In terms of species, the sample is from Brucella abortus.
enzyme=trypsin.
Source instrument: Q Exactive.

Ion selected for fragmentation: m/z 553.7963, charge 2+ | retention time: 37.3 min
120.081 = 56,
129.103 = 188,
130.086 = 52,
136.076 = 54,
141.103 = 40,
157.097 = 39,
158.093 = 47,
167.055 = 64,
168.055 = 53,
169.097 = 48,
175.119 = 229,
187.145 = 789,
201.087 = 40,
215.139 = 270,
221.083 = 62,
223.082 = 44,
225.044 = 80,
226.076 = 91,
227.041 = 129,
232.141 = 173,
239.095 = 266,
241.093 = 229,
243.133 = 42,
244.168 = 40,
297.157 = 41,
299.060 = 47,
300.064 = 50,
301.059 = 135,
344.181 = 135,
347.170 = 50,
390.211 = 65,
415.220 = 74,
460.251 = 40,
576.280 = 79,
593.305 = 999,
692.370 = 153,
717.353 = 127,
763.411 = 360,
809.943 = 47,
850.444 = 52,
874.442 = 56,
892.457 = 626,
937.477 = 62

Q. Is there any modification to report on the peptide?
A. None.

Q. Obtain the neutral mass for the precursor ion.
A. 1105.578 Da, obtained as 2 × (m/z − 1.00728).

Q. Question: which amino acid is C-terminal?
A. R, that is, arginine.

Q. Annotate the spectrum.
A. y1+ = 175.12 | y5+ = 593.31 | y5++ = 297.16 | y6+ = 692.37 | y7+ = 763.41 | y8+ = 892.46 | b2+ = 215.14 | b3+ = 344.18 | b4+ = 415.22 | y1-NH3+ = 158.09 | y5-NH3+ = 576.28 | y8-H2O+ = 874.44 | a2+ = 187.15 | EA internal = 201.09 | LE internal = 243.13 | immonium Y = 136.08

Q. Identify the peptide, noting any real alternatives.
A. TLEAVPSAYR, probability 99%

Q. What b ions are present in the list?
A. b2, b3 and b4.

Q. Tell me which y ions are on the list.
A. y1, y5, y6, y7 and y8.